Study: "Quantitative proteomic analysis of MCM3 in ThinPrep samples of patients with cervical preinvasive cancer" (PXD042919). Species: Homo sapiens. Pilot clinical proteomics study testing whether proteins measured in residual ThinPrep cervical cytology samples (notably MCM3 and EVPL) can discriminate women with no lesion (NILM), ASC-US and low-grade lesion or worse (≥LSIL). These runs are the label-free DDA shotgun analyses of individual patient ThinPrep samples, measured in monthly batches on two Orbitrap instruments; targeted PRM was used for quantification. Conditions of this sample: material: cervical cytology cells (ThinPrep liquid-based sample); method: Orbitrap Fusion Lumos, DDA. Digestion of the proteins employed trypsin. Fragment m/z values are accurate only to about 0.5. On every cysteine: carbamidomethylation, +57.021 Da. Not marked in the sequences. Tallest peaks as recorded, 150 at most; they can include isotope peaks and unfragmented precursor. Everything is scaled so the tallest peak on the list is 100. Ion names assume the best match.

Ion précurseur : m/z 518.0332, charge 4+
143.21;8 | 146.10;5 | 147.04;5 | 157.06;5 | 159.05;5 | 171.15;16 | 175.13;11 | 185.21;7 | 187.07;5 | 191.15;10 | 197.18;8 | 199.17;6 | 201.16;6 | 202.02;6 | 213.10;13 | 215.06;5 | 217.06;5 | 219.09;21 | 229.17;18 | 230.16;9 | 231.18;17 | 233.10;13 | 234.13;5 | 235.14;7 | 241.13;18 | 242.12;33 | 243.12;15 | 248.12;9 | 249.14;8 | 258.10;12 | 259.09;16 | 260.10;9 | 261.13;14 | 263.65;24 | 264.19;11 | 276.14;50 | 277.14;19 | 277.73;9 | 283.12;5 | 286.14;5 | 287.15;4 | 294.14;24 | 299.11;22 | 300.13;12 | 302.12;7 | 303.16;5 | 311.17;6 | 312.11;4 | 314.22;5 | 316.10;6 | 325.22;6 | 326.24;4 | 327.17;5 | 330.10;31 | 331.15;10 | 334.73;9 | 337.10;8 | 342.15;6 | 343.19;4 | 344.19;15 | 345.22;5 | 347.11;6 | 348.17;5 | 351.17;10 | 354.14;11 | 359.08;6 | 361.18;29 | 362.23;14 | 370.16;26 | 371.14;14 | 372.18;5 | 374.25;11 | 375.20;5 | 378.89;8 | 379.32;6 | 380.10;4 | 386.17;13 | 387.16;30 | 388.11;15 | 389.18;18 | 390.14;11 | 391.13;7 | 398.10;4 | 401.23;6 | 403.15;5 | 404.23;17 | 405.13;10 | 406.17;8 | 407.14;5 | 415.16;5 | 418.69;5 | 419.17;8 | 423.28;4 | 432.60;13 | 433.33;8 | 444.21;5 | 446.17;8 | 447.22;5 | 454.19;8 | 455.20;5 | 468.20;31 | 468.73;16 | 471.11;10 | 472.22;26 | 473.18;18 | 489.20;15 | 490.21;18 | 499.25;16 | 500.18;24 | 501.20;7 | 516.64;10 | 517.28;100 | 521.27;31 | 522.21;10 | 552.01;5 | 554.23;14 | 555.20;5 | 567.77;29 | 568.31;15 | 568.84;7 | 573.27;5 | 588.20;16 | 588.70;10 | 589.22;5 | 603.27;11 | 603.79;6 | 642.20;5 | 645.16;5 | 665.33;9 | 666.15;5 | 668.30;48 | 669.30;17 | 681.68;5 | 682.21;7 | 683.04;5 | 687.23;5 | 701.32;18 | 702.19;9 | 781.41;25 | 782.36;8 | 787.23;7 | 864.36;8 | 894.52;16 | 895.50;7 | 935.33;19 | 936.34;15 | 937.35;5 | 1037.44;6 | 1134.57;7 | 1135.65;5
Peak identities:
y1+ 175.13
y2+ 303.16
y3+ 374.25
y4+ 521.27
y5+ 668.30
y6+ 781.41
y7+ 894.52
y9+ 1134.57
y9++ 567.77
y10++ 603.27
b2+ 294.14
b4+ 554.23
b4++ 277.73
b5++ 351.17
b6+ 864.36
b7+ 935.33
b9++ 588.20
y1-H2O+ 157.06
y2-NH3+ 286.14
b2-H2O+ 276.14
b7++ or b11+++ 468.20
b5+ or b11++ 701.32
y4+ isotope 522.21
b4+ isotope 555.20
y5+ isotope 669.30
y6+ isotope 782.36
y7+ isotope 895.50
y9+ isotope 1135.65
Candidate peptides: {"RHPYFYAPE[+14.0157]LLFFAKR": "probable"}
PTMs: methylation on E9; Molecular formula: C103H145N25O21; Precursor mass error: -0.5 ppm; Cleavages seen: 12 of 15; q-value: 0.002; From protein: Albumin (ALB, P02768); Position in protein: 169-184; Taxon: Homo sapiens; Measured neutral mass: 2068.104 Da